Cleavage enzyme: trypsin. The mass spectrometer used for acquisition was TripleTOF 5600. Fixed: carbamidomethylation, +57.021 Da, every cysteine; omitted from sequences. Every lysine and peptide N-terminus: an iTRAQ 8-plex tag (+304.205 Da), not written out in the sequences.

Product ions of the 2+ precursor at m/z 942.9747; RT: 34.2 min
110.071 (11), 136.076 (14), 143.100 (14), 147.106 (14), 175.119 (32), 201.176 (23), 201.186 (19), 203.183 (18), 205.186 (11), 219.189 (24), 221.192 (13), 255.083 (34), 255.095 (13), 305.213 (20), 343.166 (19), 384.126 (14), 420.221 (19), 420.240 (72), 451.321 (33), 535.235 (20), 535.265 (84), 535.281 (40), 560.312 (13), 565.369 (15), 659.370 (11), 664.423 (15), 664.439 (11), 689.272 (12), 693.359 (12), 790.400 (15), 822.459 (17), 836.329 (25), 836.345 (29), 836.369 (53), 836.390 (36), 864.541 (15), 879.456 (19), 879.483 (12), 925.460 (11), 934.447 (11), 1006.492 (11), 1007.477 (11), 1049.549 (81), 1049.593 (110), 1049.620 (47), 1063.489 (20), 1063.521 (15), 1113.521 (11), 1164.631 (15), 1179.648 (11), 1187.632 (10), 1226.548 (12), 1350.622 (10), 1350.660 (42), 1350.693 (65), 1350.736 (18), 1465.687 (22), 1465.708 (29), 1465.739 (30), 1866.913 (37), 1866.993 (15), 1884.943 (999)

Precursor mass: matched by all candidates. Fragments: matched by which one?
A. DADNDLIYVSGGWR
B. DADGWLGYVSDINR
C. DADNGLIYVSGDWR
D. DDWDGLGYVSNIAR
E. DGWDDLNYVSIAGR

Candidate D. Matched fragment ions of the b and y series: 3 for A, 3 for B, 3 for C, 13 for D and 5 for E.

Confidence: 99%
Marked peaks:
mz,ion
136.076,immonium Y
175.119,y1
305.213,whole tag
420.240,b1
535.265,b2
560.312,y5
693.359,a3
822.459,y7
836.369,b4
879.456,y8
934.447,precursor-NH3²⁺
1006.492,b6
1049.593,y10
1063.489,b7
1226.548,b8
1350.693,y12
1465.708,y13
1884.943,precursor